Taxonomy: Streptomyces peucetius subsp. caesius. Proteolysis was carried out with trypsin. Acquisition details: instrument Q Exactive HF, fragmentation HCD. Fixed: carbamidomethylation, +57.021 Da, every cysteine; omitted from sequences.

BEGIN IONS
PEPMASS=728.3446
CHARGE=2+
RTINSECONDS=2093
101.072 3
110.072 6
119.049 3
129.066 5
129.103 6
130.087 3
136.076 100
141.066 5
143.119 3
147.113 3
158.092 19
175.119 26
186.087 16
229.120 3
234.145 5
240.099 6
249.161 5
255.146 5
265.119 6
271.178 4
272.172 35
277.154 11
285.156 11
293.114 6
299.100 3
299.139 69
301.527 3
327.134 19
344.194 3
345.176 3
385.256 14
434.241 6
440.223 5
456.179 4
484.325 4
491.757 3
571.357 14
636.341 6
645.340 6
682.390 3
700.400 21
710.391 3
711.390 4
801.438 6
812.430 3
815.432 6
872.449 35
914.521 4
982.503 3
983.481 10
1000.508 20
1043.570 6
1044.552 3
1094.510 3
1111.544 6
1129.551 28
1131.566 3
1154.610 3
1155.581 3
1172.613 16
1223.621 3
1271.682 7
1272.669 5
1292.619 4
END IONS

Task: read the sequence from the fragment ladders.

Converting the precursor at m/z 728.3446 (2+) to neutral mass gives 1454.675 Da.

Starting from water plus a proton (19.018), the y series reads from the C-terminus:
y1 175.119: +156.101 = R
y2 272.172: +97.053 = P
y3 385.256: +113.084 = L/I
y4 484.325: +99.069 = V
y5 571.357: +87.032 = S
y6 700.400: +129.043 = E
y7 815.432: +115.032 = D
y8 872.449: +57.017 = G
y9 1000.508: +128.059 = Q
y10 1129.551: +129.043 = E
y11 1292.619: +163.068 = Y
Subtracting the last y ion from MH+: 163.06 = Y

From a start of one proton (1.007), the b ions read from the N-terminal end:
b2 327.134: +326.127 = possibly Y + Y
b3 456.179: +129.045 = E

YYEQGDESVLPR is the matched peptide, and its calculated mass is 1454.668 Da. The steps do not tell L from I, so the letters chosen there are not shown by the ladders.

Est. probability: 99%
Explained peaks:
* 101.072 = immonium Q
* 136.076 = immonium Y
* 158.092 = y(1)-NH3
* 175.119 = y(1)
* 255.146 = y(2)-NH3
* 265.119 = int(YE-CO)
* 272.172 = y(2)
* 293.114 = int(YE)
* 299.139 = a(2)
* 327.134 = b(2)
* 385.256 = y(3)
* 456.179 = b(3)
* 484.325 = y(4)
* 491.757 = y(9)-H2O 2+
* 571.357 = y(5)
* 682.390 = y(6)-H2O
* 700.400 = y(6)
* 815.432 = y(7)
* 872.449 = y(8)
* 982.503 = y(9)-H2O
* 983.481 = y(9)-NH3
* 1000.508 = y(9)
* 1111.544 = y(10)-H2O
* 1129.551 = y(10)
* 1292.619 = y(11)
Likely also present: NAVEEIRPWQSK, charge 2, m/z 728.88; its peaks: y(1) 147.113, b(2) 186.087, y(2) 234.145, b(3) 285.156, y(5) 645.340, y(6) 801.438, b(7) 812.430, y(7) 914.521, y(8) 1043.570, y(9) 1172.613, b(10) 1223.621, y(10) 1271.682